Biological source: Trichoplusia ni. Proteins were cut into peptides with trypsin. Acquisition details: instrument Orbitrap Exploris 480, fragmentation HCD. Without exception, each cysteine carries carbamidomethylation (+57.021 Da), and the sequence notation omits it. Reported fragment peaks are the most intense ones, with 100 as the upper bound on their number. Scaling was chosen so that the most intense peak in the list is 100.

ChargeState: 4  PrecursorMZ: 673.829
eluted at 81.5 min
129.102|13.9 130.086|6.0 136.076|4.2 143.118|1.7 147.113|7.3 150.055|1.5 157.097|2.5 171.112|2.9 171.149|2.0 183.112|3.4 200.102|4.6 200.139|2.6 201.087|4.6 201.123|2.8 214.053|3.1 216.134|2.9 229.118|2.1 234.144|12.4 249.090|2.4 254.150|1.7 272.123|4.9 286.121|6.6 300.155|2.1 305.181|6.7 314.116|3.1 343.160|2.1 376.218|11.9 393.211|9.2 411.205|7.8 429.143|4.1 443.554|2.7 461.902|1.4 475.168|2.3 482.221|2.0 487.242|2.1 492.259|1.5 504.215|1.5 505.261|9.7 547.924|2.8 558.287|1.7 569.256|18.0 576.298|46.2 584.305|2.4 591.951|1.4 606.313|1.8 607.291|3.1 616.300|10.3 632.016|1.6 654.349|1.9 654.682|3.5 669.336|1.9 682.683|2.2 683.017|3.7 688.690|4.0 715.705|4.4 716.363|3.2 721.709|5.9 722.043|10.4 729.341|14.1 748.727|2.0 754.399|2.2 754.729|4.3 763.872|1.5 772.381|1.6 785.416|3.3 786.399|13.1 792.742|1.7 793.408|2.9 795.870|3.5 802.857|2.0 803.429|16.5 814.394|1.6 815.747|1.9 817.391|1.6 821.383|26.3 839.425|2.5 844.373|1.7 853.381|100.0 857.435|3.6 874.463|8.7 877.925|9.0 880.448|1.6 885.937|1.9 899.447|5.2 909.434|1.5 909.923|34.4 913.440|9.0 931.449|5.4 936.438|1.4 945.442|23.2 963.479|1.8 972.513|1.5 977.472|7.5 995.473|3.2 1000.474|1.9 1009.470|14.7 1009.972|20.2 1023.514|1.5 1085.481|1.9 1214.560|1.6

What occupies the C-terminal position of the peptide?
That is lysine (K).

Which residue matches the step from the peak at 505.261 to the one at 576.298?
It works out to 71.037, which fits alanine (A) (residue mass 71.037).

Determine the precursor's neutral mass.
2691.287 Da [(m/z − 1.00728) × 4].

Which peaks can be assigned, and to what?
147.113 (y1 +K); 234.144 (y2 +S); 305.181 (y3 +A); 376.218 (y4 +A); 505.261 (y5 +E); 576.298 (y6 +A); 803.429 (y8 +QV); 874.463 (y9 +A); 249.090 (b2 +TM[Oxidation]); 616.300 (b12^2); 411.205 (b12^3); 443.554 (b13^3 +P); 795.870 (b15^2 +MM); 853.381 (b16^2 +D); 569.256 (b16^3); 909.923 (b17^2 +L); 945.442 (b18^2 +A); 1009.470 (b19^2 +Q); 129.102 (y1-18); 130.086 (y1-17); 216.134 (y2-18); 558.287 (y6-18); 785.416 (y8-18); 786.399 (y8-17); 393.211 (y8-18^2); 857.435 (y9-17); 1214.560 (b12-17); 607.291 (b12-18^2); 844.373 (b16-18^2); 936.438 (b18-18^2); 1000.474 (b19-18^2); 143.118 (int(VA-28)); 171.112 (int(VA)); 200.102 (int(AQ)); 201.087 (int(AE)); 201.123 (int(DL-28)); 229.118 (int(DL)); 272.123 (int(AEA)); 300.155 (int(DLA)); 343.160 (int(AEAA)); 475.168 (int(PMMD)); 1009.972 (b19^2 13C)

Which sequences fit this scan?
TM[Oxidation]GGGGRSRQVQPMMDLAQVAEAASK - 99%

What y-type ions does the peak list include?
y1, y2, y3, y4, y5, y6, y8 and y9.

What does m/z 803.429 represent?
The signal at m/z 803.429 is annotated y8: the last 8 residues (QVAEAASK), charge 1+.

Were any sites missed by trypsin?
2, located after R7 and R9.